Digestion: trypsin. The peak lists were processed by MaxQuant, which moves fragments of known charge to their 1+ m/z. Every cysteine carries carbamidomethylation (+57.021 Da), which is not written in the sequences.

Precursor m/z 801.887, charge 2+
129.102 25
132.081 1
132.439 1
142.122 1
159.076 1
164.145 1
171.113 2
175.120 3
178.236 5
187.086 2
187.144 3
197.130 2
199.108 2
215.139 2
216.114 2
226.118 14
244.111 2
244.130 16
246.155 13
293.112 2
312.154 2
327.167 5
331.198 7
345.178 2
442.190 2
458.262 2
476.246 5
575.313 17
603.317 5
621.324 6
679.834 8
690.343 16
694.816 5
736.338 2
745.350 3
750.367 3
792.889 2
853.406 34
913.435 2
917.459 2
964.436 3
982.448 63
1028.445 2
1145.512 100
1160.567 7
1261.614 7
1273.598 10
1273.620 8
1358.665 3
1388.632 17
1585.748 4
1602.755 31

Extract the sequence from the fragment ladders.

In neutral form, the 2+ precursor at m/z 801.887 has a mass of 1601.759 Da.

y ladder as read from the C-terminus, with water plus a proton (19.018) as the base:
y1 175.120: +156.102 = R
y2 246.155: +71.035 = A
y4 476.246: +230.091 = a gap that may be E + T, or M + V (this step gives no order)
y5 575.313: +99.067 = V
y6 690.343: +115.030 = D
y7 853.406: +163.063 = Y
y8 982.448: +129.042 = E
y9 1145.512: +163.064 = Y
y10 1273.598: +128.086 = K
y11 1388.632: +115.034 = D
From the last y ion to the intact peptide (MH+): 214.13 = a gap that may be L/I + T (this step gives no order)

b ladder from the N-terminus, baseline proton = 1.007:
b2 215.139: +214.132 = a gap that may be L/I + T (this step gives no order)
b4 458.262: +243.123 = a gap that may be D + K, or R + S (this step gives no order)
b5 621.324: +163.062 = Y
b6 750.367: +129.043 = E
b7 913.435: +163.068 = Y
b8 1028.445: +115.010 = D

From these steps alone: [214.132]DKYEYDV[230.091]AR.

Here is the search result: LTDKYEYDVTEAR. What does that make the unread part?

The gap of 214.132 is LT, calculated 214.132.
The gap of 230.091 is TE, calculated 230.090.
Calculated mass 1601.757 Da; observed 1601.759 Da.

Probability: 99%
Fragment annotation:
175.12: y1+
246.16: y2+
476.25: y4+
575.31: y5+
690.34: y6+
853.41: y7+
982.45: y8+
1145.51: y9+
1273.60: y10+
1388.63: y11+
694.82: y11++
745.35: y12++
215.14: b2+
458.26: b4+
621.32: b5+
750.37: b6+
913.44: b7+
1028.45: b8+
964.44: y8-H2O+
736.34: y12-H2O++
197.13: b2-H2O+
312.15: b3-H2O+
603.32: b5-H2O+
187.14: a2+
792.89: precursor-H2O++
1602.76: precursor+
244.13: internal-DK
293.11: internal-YE
327.17: internal-TDK-H2O
345.18: internal-TDK